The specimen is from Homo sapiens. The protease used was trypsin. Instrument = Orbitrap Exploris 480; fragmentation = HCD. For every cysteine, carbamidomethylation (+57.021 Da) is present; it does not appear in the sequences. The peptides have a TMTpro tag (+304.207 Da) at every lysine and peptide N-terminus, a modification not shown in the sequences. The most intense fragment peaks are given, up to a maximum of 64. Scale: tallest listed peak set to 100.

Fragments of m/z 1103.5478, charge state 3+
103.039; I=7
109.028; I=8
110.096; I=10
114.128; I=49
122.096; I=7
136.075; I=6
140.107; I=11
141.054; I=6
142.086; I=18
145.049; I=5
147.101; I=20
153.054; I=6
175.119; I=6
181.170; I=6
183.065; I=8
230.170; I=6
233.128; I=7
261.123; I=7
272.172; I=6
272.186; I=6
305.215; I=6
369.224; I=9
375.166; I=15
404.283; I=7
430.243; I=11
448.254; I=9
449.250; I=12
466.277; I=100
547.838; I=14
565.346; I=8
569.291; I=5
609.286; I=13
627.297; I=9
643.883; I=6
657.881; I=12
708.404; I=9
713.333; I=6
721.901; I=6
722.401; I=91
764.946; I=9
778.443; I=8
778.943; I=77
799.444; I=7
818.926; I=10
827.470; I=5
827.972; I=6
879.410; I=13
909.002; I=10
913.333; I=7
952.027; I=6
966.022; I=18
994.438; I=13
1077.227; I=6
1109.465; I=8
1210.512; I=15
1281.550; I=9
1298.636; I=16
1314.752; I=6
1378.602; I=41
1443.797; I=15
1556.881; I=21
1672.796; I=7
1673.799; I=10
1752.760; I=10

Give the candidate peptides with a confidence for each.
VKEEGYELPYNPATDDY(ph)AVPPPR (confident)

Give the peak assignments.
466.277 [y4], 722.401 [b7²⁺], 778.943 [b8²⁺], 1378.602 [y12], 1556.881 [b8], 966.022 [b11²⁺], 1210.512 [y10], 1443.797 [b7], 375.166 [internal-PYN], 547.838 [b4²⁺], 994.438 [y8], 879.410 [y7], 657.881 [b6²⁺], 449.250 [y4-NH3], 1752.760 [y15], 909.002 [b10²⁺], 369.224 [y3], 1281.550 [y11], 565.346 [y5], 1109.465 [y9], 404.283 [b1], 233.128 [internal-PY-CO], 261.123 [internal-PY], 272.172 [y2], 827.972 [b9²⁺ M+1], 1314.752 [b6], 305.215 [intact tag], 136.075 [Y immonium], 175.119 [y1], 827.470 [b9²⁺]

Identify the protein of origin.
Docking protein 1 (DOK1, Q99704), residues 393 to 415.